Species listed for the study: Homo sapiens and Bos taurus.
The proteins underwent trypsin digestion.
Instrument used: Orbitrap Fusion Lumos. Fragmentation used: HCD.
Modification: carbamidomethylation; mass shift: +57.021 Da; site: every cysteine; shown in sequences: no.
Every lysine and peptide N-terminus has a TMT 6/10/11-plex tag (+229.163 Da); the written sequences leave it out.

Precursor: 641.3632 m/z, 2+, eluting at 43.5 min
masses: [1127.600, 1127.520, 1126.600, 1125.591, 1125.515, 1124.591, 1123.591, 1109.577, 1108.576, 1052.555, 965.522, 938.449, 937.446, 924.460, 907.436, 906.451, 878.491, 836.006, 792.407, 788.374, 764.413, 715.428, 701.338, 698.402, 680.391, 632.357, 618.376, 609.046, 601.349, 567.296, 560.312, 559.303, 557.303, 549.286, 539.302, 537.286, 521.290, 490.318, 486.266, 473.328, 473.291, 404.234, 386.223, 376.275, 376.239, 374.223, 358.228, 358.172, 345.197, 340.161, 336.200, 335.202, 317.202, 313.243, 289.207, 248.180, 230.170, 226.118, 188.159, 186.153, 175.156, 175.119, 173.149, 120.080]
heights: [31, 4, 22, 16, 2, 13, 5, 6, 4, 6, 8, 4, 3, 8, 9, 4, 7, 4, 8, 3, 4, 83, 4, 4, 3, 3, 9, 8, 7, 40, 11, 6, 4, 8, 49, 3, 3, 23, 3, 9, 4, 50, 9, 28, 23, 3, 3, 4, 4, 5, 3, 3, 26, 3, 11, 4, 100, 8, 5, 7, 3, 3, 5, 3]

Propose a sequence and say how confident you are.
SSYPQNK (firm)

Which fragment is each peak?
| m/z | ion |
|---|---|
| 376.275 | y1 |
| 490.318 | y2 |
| 618.376 | y3 |
| 715.428 | y4 |
| 878.491 | y5 |
| 965.522 | y6 |
| 317.202 | b1 |
| 404.234 | b2 |
| 567.296 | b3 |
| 792.407 | b5 |
| 906.451 | b6 |
| 473.291 | y2-NH3 |
| 601.349 | y3-NH3 |
| 698.402 | y4-NH3 |
| 386.223 | b2-H2O |
| 549.286 | b3-H2O |
| 289.207 | a1 |
| 376.239 | a2 |
| 539.302 | a3 |
| 764.413 | a5 |
| 632.357 | parent-H2O++ |
| 226.118 | int PQ |
| 340.161 | int PQN |
| 230.170 | cleaved tag |

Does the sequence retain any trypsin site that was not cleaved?
None were missed.

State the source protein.
Nucleoporin Nup37 (NUP37, Q8NFH4, Homo sapiens), residues 240 to 246.

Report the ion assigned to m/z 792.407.
The identity of the m/z 792.407 peak is b5: the first 5 residues (SSYPQ), charge 1+.